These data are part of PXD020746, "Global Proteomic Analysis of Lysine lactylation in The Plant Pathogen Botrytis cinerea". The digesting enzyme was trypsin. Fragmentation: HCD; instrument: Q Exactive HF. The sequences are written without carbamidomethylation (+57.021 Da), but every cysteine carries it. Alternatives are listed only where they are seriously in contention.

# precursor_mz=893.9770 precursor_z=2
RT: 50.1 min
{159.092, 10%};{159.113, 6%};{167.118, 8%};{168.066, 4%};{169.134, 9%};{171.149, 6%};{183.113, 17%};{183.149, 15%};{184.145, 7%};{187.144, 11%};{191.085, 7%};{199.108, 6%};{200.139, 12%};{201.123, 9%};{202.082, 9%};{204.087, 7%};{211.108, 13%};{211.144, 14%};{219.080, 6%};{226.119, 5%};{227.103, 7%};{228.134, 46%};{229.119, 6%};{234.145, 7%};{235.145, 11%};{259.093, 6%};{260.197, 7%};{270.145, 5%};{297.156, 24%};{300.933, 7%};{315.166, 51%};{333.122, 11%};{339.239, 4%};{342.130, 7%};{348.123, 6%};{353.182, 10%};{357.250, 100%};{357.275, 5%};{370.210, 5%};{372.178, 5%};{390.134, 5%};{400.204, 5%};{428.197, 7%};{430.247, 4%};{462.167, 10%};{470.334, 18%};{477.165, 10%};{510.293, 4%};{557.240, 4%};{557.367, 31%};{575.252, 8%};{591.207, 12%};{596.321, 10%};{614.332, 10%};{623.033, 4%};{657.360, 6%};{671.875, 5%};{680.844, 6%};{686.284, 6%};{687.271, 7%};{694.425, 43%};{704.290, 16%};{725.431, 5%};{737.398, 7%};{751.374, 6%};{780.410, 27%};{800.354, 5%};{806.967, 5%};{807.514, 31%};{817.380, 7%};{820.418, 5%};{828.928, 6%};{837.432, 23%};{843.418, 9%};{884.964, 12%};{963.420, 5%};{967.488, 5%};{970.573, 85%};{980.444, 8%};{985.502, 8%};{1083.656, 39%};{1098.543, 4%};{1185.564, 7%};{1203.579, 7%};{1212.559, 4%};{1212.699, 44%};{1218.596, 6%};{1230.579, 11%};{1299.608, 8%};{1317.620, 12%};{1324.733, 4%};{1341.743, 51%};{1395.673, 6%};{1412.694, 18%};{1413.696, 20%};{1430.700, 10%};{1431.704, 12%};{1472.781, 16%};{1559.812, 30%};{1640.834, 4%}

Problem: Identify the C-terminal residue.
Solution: K (lysine).

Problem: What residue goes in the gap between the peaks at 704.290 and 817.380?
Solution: That is a gap of 113.090, so it matches leucine or isoleucine (L/I) (residue mass 113.084).

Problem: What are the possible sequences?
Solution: INSMEEIYLHSLPIK (almost certain)

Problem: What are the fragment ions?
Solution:
| m/z | ion |
|---|---|
| 260.197 | y2 |
| 357.250 | y3 |
| 470.334 | y4 |
| 557.367 | y5 |
| 694.425 | y6 |
| 807.514 | y7 |
| 970.573 | y8 |
| 1083.656 | y9 |
| 1212.699 | y10 |
| 1341.743 | y11 |
| 1472.781 | y12 |
| 1559.812 | y13 |
| 780.410 | y13(2+) |
| 837.432 | y14(2+) |
| 228.134 | b2 |
| 315.166 | b3 |
| 575.252 | b5 |
| 704.290 | b6 |
| 817.380 | b7 |
| 980.444 | b8 |
| 1230.579 | b10 |
| 1317.620 | b11 |
| 1430.700 | b12 |
| 1640.834 | b14 |
| 339.239 | y3-H2O |
| 211.108 | b2-NH3 |
| 297.156 | b3-H2O |
| 428.197 | b4-H2O |
| 557.240 | b5-H2O |
| 686.284 | b6-H2O |
| 687.271 | b6-NH3 |
| 800.354 | b7-NH3 |
| 963.420 | b8-NH3 |
| 1299.608 | b11-H2O |
| 1412.694 | b12-H2O |
| 200.139 | a2 |
| 884.964 | precursor-H2O(2+) |
| 183.113 | int. SL-H2O |
| 183.149 | int. LP-CO |
| 191.085 | int. SM-CO |
| 201.123 | int. SL |
| 202.082 | int. NS |
| 211.144 | int. LP |
| 219.080 | int. SM |
| 259.093 | int. EE |
| 333.122 | int. NSM |
| 348.123 | int. SME |
| 372.178 | int. EEI |
| 390.134 | int. MEE |
| 462.167 | int. NSME |
| 477.165 | int. SMEE |
| 1413.696 | b12-H2O 13C |
| 1431.704 | b12 13C |